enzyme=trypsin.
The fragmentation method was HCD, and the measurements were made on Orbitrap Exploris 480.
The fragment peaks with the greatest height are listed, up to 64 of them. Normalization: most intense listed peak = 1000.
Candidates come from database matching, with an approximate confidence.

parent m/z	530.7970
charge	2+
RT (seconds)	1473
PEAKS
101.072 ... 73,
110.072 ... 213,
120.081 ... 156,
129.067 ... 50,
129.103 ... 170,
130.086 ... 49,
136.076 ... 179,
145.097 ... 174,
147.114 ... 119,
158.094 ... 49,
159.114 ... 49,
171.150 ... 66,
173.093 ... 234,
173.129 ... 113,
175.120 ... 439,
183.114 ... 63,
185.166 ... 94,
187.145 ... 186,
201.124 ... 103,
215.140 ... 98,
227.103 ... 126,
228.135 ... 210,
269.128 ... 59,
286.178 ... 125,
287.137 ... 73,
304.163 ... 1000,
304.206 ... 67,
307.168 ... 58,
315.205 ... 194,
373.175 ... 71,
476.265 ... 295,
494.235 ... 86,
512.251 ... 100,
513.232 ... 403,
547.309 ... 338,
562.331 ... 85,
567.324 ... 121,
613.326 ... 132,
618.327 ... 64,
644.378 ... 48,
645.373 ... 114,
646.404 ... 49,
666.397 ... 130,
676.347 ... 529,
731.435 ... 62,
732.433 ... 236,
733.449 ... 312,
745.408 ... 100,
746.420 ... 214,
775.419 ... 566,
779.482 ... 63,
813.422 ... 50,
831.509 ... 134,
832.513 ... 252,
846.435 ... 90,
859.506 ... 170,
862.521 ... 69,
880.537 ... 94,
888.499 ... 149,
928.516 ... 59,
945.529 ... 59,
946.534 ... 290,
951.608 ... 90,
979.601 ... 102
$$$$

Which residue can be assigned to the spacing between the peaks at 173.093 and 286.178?
Gap of 113.085 observed, consistent with residue mass 113.084 for leucine or isoleucine (L/I).

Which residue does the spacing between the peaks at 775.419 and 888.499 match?
They sit 113.080 apart, and that matches leucine or isoleucine (L/I) (residue mass 113.084).

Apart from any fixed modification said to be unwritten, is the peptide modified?
No modification to report.

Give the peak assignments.
y1 (175.120); y5 (547.309); y6 (676.347); y7 (775.419); y8 (888.499); b2 (173.093); b3 (286.178); y1-NH3 (158.094); a2 (145.097)

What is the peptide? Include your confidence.
TAIVEGLAMR, probability 99%
Another precursor seems to contribute: ARLPEVLTVHPGFR, 3+, precursor 531.31. Ions: y4 (476.265); b5 (567.324); y5 (613.326); b6 (666.397); b7 (779.482); b9 (979.601)